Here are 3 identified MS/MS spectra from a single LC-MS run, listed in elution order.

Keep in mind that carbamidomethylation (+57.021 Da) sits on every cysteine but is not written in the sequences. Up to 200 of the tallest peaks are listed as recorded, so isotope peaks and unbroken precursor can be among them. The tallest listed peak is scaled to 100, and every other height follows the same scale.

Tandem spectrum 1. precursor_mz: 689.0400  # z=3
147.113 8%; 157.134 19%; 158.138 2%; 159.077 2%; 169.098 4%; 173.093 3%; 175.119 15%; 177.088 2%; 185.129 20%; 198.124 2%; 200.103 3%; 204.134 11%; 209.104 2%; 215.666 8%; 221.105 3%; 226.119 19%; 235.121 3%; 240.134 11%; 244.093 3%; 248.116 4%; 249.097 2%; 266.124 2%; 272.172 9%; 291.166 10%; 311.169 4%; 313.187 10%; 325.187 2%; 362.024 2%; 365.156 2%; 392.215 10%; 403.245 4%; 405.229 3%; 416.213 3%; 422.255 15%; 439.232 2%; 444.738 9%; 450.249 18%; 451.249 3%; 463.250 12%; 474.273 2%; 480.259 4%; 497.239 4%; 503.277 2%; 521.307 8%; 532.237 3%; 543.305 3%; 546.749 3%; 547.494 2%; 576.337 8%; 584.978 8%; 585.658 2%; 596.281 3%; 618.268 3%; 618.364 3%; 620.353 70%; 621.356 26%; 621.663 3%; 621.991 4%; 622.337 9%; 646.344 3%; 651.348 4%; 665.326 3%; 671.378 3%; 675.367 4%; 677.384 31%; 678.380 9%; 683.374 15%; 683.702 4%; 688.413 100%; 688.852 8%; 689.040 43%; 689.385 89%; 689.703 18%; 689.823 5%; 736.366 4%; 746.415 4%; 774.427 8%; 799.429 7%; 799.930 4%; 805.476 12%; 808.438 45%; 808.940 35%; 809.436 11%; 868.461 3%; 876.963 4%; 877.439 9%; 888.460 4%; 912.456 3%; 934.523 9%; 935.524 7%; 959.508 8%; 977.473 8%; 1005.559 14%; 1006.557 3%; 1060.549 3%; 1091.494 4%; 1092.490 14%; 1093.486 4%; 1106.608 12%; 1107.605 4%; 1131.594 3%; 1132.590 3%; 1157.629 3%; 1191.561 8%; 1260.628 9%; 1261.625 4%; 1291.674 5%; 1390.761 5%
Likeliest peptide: LAQHPQVNATAEKTLATSGK (99%)
Calculated monoisotopic mass: 2064.0964 Da
Intensity explained: 51%
Measured neutral mass: 2064.098 Da
Identified fragments:
| m/z | ion |
|---|---|
| 147.113 | y1 +K |
| 204.134 | y2 +G |
| 291.166 | y3 +S |
| 392.215 | y4 +T |
| 463.250 | y5 +A |
| 576.337 | y6 +L |
| 677.384 | y7 +T |
| 805.476 | y8 +K |
| 403.245 | y8++ |
| 934.523 | y9 +E |
| 1005.559 | y10 +A |
| 503.277 | y10++ |
| 1106.608 | y11 +T |
| 1291.674 | y13 +NA |
| 646.344 | y13++ |
| 1390.761 | y14 +V |
| 808.438 | y16++ +PQ |
| 876.963 | y17++ +H |
| 584.978 | y17+++ |
| 651.348 | y19+++ +AQ |
| 185.129 | b2 +LA |
| 313.187 | b3 +Q |
| 450.249 | b4 +H |
| 675.367 | b6 +PQ |
| 774.427 | b7 +V |
| 888.460 | b8 +N |
| 444.738 | b8++ |
| 959.508 | b9 +A |
| 480.259 | b9++ |
| 1060.549 | b10 +T |
| 1131.594 | b11 +A |
| 1260.628 | b12 +E |
| 799.429 | y16-H2O++ |
| 868.461 | y17-NH3++ |
| 157.134 | a2 |
| 422.255 | a4 |
| 683.374 | p-NH3+++ |
| 689.040 | p+++ |
| 173.093 | internal AT |
| 198.124 | internal PQ-CO |
| 200.103 | internal AQ |
| 226.119 | internal PQ |
| 235.121 | internal HP |
| 266.124 | internal QH |
| 325.187 | internal PQV |
| 439.232 | internal PQVN |
| 158.138 | a2 13C |
| 451.249 | b4 13C |
| 683.702 | p-NH3+++ 13C |
| 799.930 | y16-H2O++ 13C |
| 808.940 | y16++ 13C |
| 809.436 | y16++ 13C2 |
| 935.524 | y9 13C |
| 1006.557 | y10 13C |
| 1107.605 | y11 13C |
| 1132.590 | b11 13C |
| 1261.625 | b12 13C |

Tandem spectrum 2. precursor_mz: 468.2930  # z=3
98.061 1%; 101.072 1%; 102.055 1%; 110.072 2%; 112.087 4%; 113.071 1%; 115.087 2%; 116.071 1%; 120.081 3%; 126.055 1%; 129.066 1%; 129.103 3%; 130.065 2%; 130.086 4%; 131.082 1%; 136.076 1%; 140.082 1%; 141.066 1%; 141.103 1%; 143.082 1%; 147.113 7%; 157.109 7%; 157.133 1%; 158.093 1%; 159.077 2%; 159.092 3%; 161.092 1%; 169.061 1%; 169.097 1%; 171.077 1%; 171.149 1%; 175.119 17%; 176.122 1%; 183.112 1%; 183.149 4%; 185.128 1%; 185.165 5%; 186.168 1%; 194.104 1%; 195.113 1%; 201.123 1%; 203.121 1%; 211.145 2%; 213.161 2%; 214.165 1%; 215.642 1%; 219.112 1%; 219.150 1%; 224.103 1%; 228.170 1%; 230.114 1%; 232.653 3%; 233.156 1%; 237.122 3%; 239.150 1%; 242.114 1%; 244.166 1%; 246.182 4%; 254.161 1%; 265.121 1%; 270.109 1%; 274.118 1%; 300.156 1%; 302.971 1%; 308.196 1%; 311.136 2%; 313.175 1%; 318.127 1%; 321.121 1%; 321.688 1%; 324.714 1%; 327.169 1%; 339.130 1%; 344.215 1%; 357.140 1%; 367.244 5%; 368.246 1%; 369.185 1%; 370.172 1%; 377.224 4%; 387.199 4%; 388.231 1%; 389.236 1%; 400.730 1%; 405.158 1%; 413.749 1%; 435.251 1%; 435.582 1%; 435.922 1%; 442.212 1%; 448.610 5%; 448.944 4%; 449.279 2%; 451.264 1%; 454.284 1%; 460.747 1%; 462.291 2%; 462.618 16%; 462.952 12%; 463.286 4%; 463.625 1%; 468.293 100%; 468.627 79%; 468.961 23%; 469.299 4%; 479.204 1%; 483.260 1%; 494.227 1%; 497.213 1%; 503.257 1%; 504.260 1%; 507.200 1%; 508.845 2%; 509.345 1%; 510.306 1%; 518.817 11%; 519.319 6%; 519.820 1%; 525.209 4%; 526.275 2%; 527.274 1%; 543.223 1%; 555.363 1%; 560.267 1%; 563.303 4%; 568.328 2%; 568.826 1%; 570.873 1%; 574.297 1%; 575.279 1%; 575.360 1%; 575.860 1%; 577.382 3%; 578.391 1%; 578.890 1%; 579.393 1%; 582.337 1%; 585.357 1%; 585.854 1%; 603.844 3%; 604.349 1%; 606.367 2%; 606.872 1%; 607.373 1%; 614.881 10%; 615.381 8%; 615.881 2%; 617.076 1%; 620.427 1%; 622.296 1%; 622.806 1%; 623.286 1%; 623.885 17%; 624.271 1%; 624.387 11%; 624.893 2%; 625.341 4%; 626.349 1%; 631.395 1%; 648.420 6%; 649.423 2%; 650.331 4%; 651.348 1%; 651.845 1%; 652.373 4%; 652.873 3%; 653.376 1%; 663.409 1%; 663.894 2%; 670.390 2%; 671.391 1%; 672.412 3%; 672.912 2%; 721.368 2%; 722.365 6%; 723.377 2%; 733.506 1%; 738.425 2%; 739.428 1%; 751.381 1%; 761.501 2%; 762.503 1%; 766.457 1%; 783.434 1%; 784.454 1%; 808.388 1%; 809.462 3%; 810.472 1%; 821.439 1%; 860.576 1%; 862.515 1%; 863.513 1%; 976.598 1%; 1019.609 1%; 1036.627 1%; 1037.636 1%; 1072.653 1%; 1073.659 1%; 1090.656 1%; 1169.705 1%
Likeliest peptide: RPLPIALVRPDR (99%)
Calculated monoisotopic mass: 1401.8569 Da
Intensity explained: 73%
Measured neutral mass: 1401.857 Da
Identified fragments:
| m/z | ion |
|---|---|
| 175.119 | y1 +R |
| 387.199 | y3 +PD |
| 194.104 | y3++ |
| 321.688 | y5++ +VR |
| 413.749 | y7++ +AL |
| 1036.627 | y9 +PI |
| 518.817 | y9++ |
| 575.360 | y10++ +L |
| 623.885 | y11++ +P |
| 254.161 | b2 +RP |
| 367.244 | b3 +L |
| 232.653 | b4++ +P |
| 577.382 | b5 +I |
| 648.420 | b6 +A |
| 324.714 | b6++ |
| 761.501 | b7 +L |
| 860.576 | b8 +V |
| 508.845 | b9++ +R |
| 614.881 | b11++ +PD |
| 157.109 | y1-H2O |
| 158.093 | y1-NH3 |
| 369.185 | y3-H2O |
| 370.172 | y3-NH3 |
| 526.275 | y4-NH3 |
| 625.341 | y5-NH3 |
| 313.175 | y5-NH3++ |
| 738.425 | y6-NH3 |
| 809.462 | y7-NH3 |
| 1019.609 | y9-NH3 |
| 510.306 | y9-NH3++ |
| 631.395 | b6-NH3 |
| 606.367 | b11-NH3++ |
| 620.427 | a6 |
| 733.506 | a7 |
| 462.291 | p-H2O+++ |
| 462.618 | p-NH3+++ |
| 468.293 | p+++ |
| 157.133 | internal IA-CO |
| 183.149 | internal PL-CO |
| 185.128 | internal IA |
| 185.165 | internal LV-CO |
| 211.145 | internal PL |
| 213.161 | internal LV |
| 308.196 | internal PLP |
| 112.087 | Imm-R-NH3 |
| 176.122 | y1 13C |
| 186.168 | internal LV-CO 13C |
| 214.165 | internal LV 13C |
| 233.156 | b4++ 13C |
| 368.246 | b3 13C |
| 462.952 | p-NH3+++ 13C |
| 463.286 | p-NH3+++ 13C2 |
| 468.627 | p+++ 13C |
| 468.961 | p+++ 13C2 |
| 469.299 | p+++ 13C3 |
| 509.345 | b9++ 13C |
| 519.319 | y9++ 13C |
| 519.820 | y9++ 13C2 |
| 527.274 | y4-NH3 13C |
| 575.860 | y10++ 13C |
| 578.391 | b5 13C |
| 606.872 | b11-NH3++ 13C |
| 607.373 | b11-NH3++ 13C2 |
| 615.381 | b11++ 13C |
| 615.881 | b11++ 13C2 |
| 624.387 | y11++ 13C |
| 624.893 | y11++ 13C2 |
| 626.349 | y5-NH3 13C |
| 649.423 | b6 13C |
| 739.428 | y6-NH3 13C |
| 762.503 | b7 13C |
| 810.472 | y7-NH3 13C |
| 1037.636 | y9 13C |
Probably co-isolated: EGTSWMVK/2 at m/z 469.23, with y1 147.113, y2 246.182, y3 377.224, y4 563.303, y5 650.331, y6 751.381

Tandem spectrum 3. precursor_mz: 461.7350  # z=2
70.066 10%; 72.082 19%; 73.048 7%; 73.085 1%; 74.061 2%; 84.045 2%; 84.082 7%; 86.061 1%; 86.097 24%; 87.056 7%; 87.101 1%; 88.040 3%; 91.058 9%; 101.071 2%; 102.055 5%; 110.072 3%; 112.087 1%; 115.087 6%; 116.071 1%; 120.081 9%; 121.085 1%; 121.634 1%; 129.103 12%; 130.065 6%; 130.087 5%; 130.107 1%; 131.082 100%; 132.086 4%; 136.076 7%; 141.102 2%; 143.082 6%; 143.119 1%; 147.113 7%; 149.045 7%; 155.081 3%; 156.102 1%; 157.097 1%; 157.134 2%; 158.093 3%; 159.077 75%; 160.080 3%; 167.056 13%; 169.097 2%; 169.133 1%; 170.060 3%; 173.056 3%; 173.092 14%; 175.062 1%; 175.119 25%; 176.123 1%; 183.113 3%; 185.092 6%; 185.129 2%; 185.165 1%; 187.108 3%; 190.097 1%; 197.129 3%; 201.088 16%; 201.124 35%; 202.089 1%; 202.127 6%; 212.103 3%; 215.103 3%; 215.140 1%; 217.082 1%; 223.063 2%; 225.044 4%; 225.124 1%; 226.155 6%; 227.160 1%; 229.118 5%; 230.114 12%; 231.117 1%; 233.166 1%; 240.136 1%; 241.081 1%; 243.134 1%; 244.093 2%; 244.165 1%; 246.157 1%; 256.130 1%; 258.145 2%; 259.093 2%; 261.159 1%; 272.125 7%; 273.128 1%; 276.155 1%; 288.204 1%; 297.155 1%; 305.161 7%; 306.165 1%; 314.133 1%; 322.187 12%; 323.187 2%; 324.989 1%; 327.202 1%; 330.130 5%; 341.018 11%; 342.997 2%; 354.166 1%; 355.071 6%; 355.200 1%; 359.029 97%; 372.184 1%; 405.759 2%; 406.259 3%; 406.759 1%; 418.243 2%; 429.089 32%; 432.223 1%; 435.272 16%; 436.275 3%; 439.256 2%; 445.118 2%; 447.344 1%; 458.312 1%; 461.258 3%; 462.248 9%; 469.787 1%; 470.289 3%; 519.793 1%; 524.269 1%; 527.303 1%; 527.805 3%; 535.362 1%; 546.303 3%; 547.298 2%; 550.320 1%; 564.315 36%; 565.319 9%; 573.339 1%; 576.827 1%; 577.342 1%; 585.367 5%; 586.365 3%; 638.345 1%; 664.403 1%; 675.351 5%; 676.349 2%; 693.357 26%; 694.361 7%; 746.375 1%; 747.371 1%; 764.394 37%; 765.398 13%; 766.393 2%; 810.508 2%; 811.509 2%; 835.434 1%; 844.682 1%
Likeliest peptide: SAAEELFR (99%)
Calculated monoisotopic mass: 921.4556 Da
Intensity explained: 53%
Measured neutral mass: 921.455 Da
Identified fragments:
| m/z | ion |
|---|---|
| 175.119 | y1 +R |
| 322.187 | y2 +F |
| 435.272 | y3 +L |
| 564.315 | y4 +E |
| 693.357 | y5 +E |
| 764.394 | y6 +A |
| 835.434 | y7 +A |
| 159.077 | b2 +SA |
| 230.114 | b3 +A |
| 158.093 | y1-NH3 |
| 305.161 | y2-NH3 |
| 418.243 | y3-NH3 |
| 546.303 | y4-H2O |
| 675.351 | y5-H2O |
| 747.371 | y6-NH3 |
| 212.103 | b3-H2O |
| 131.082 | a2 |
| 115.087 | internal AA-CO |
| 143.082 | internal AA |
| 173.092 | internal AE-CO |
| 201.088 | internal AE |
| 215.140 | internal EL-CO |
| 225.124 | internal EL-H2O |
| 233.166 | internal LF-CO |
| 241.081 | internal EE-H2O |
| 243.134 | internal EL |
| 259.093 | internal EE |
| 261.159 | internal LF |
| 272.125 | internal AAE |
| 330.130 | internal AEE |
| 84.045 | Imm-E-H2O |
| 86.097 | Imm-L/I |
| 102.055 | Imm-E |
| 112.087 | Imm-R-NH3 |
| 120.081 | Imm-F |
| 87.101 | Imm-L/I 13C |
| 121.085 | Imm-F 13C |
| 132.086 | a2 13C |
| 160.080 | b2 13C |
| 176.123 | y1 13C |
| 202.089 | internal AE 13C |
| 231.117 | b3 13C |
| 273.128 | internal AAE 13C |
| 306.165 | y2-NH3 13C |
| 323.187 | y2 13C |
| 436.275 | y3 13C |
| 565.319 | y4 13C |
| 676.349 | y5-H2O 13C |
| 694.361 | y5 13C |
| 765.398 | y6 13C |

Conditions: The sample was prepared from Frankia alni ACN14a. Experimental condition: strain: ACN14a. Protease for the digest: trypsin. Mass spectrometer: Q Exactive.